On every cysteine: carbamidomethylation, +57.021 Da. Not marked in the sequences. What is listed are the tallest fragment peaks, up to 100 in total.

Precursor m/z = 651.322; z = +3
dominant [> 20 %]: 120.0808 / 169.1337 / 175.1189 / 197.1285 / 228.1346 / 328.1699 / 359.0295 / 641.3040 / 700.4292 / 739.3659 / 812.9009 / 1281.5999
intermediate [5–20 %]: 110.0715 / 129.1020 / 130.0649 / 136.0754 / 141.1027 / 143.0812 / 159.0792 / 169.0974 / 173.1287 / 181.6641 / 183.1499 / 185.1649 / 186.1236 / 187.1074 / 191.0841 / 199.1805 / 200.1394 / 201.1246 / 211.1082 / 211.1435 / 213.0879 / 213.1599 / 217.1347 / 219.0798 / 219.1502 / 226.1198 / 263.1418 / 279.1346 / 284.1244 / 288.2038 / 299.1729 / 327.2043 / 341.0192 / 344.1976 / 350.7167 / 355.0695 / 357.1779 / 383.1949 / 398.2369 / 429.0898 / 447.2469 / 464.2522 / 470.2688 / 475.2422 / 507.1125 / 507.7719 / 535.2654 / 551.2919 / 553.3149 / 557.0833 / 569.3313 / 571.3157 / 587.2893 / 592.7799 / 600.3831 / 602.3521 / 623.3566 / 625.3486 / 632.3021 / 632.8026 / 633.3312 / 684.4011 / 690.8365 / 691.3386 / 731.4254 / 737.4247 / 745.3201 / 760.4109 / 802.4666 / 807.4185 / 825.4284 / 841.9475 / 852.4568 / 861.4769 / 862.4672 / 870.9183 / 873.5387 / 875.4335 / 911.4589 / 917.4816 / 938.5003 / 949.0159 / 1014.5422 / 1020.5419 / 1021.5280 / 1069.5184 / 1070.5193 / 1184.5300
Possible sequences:
#1 MPVFPVPDGHDQASWLR [99%]
Molecular formula: C89H130N24O24S
Monoisotopic mass: 1950.9411 Da
Explained intensity: 36%
Cleavages seen: 10 of 16
Source protein: DNA polymerase III subunit alpha (dnaE1, P9WNT7)
Order taken from the database: M1-V3, G9-H10, Q12-W15
Annotated peaks:
110.0715,H immonium
120.0808,F immonium
175.1189,y1
288.2038,y2
328.1699,b3
344.1976,internal-PVF
447.2469,a4
475.2422,b4
535.2654,y9++
592.7799,y10++
632.3021,y11-H2O++
632.8026,y11-H2O++ M+1
641.3040,y11++
690.8365,y12++
691.3386,y12++ M+1
739.3659,y13++
760.4109,y6
812.9009,y14++
875.4335,y7
1069.5184,y9
1070.5193,y9 M+1
1281.5999,y11

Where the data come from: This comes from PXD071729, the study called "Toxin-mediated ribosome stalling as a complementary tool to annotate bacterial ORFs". The sample was sourced from Mycobacterium tuberculosis H37Rv. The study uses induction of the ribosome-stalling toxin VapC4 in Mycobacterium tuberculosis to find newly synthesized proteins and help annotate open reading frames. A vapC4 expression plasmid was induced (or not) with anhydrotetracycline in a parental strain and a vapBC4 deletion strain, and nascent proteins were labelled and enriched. The proteins were cleaved with trypsin. The instrument was Orbitrap Eclipse.